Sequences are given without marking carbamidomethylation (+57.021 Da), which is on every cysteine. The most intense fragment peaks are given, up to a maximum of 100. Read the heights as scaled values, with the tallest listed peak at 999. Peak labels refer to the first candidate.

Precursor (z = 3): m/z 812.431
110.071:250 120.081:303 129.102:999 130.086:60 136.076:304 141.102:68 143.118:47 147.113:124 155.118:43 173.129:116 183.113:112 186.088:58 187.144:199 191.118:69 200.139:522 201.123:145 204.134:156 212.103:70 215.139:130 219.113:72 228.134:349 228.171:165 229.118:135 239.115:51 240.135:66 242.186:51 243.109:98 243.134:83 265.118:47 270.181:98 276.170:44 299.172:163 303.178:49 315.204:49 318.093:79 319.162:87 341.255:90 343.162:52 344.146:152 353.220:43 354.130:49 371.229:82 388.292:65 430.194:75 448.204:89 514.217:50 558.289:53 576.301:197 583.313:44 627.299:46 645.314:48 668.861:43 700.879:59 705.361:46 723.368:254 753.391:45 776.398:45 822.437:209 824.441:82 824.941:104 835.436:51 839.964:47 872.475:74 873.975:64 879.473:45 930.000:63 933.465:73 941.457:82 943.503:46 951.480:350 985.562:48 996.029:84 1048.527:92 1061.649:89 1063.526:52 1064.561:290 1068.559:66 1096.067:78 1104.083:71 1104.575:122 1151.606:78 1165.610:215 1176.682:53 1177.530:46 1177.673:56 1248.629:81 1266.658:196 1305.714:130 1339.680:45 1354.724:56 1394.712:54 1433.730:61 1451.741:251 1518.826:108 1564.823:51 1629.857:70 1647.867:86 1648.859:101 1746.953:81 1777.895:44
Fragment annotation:
147.113 → y1 +K
388.292 → y3 +KL
1061.649 → y9
1176.682 → y10 +D
1305.714 → y11 +E
1518.826 → y13 +NV
1647.867 → y14 +E
824.441 → y14(2+)
1746.953 → y15 +V
873.975 → y15(2+)
1068.559 → y18(2+) +FNQ
1104.083 → y19(2+) +A
228.134 → b2 +NI
299.172 → b3 +A
129.102 → y1-18
130.086 → y1-17
242.186 → y2-18
1629.857 → y14-18
1151.606 → y20-18(2+)
200.139 → a2
343.162 → internal-VEN
344.146 → internal-VED
120.081 → imm. F
824.941 → y14(2+) 13C
1104.575 → y19(2+) 13C
1177.673 → y10 13C
1648.859 → y14 13C
Candidate: NIAFNQVENVEDFVRVGDKLK at M+1 (confidence 90%)
Modifications: none | Formula: C108H172N30O34 | Calculated monoisotopic mass: 2433.2652 Da | Order taken from the database: N1-I2, F4-Q6, N9-V10, F13-D18, K19-L20

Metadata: The biological material was derived from Borreliella burgdorferi. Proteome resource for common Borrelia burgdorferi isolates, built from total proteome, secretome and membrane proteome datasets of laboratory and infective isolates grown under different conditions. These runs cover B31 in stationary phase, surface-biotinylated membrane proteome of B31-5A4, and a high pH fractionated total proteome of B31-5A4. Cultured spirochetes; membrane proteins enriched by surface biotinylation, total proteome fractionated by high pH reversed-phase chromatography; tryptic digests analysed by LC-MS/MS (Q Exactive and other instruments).